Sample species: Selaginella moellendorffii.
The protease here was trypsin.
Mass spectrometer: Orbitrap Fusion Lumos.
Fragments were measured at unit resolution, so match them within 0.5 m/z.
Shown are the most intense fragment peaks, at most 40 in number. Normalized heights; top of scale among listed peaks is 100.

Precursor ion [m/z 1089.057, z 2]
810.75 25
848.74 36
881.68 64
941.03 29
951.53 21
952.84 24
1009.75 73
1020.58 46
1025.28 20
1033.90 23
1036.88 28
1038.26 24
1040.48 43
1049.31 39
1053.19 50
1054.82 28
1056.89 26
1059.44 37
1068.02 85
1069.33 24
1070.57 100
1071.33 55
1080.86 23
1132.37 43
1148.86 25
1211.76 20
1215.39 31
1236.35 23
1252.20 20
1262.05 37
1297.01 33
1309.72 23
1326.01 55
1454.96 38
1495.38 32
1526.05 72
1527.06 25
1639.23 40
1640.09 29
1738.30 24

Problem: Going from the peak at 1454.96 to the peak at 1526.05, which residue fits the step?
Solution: The spacing of 71.09 matches alanine (A), whose residue mass is 71.04.

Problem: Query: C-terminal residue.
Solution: Arginine (R).

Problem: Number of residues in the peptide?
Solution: It contains 21 residues.

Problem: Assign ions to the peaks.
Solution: 810.75 = y6, 881.68 = y7, 952.84 = y8, 1009.75 = y9, 1211.76 = y11, 1297.01 = b14, 1326.01 = y12, 1454.96 = y13, 1526.05 = y14, 1527.06 = y14 13C, 1639.23 = y15, 1640.09 = y15 13C, 1738.30 = y16

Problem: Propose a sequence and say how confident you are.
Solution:
#1 VSGPVVIAENMAGAAMYELVR	confident, 99%

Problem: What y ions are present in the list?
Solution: y6, y7, y8, y9, y11, y12, y13, y14, y15 and y16.

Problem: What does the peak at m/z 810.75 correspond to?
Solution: At m/z 810.75: y6, corresponding to the last 6 residues (MYELVR), charge 1+.

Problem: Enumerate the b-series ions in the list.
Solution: b14.